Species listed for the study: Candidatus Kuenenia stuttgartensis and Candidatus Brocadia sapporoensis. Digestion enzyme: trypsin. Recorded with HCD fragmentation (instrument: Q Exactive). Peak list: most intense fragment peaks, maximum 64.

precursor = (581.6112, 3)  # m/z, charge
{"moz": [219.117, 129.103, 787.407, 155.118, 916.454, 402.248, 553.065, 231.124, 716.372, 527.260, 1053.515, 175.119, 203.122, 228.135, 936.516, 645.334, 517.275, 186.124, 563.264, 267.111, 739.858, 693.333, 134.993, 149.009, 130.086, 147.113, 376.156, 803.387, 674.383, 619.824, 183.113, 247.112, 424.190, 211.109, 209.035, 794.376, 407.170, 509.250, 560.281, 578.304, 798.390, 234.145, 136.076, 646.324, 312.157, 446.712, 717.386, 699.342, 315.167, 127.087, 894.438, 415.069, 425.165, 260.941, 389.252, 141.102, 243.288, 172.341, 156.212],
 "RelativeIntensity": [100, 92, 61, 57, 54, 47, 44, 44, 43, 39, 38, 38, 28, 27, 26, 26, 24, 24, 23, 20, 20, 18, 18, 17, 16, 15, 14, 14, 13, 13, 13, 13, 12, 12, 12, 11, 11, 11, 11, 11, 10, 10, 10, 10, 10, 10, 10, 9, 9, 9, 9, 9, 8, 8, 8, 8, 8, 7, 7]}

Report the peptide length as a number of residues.
15 residues in total.

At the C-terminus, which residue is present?
The residue is arginine (R).

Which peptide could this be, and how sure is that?
- M[+15.9949]VEEGKHEAAQDNLR, confident, 99%

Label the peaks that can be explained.
- a2, 219.117
- y7, 787.407
- y8, 916.454
- y3, 402.248
- y6, 716.372
- y9++, 527.260
- y9, 1053.515
- y1, 175.119
- int. NL, 228.135
- y5, 645.334
- y4, 517.275
- int. GK, 186.124
- int. HE, 267.111
- y13-H2O++, 739.858
- b3, 376.156
- y11++, 619.824
- b2-CH4SO, 183.113
- b2, 247.112
- p-CH4SO+++, 560.281
- y14++, 798.390
- b3-CH4SO, 312.157
- y6-NH3, 699.342
- int. EGK, 315.167

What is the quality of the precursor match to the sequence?
The theoretical m/z is 581.6091, which gives an error of +3.7 ppm.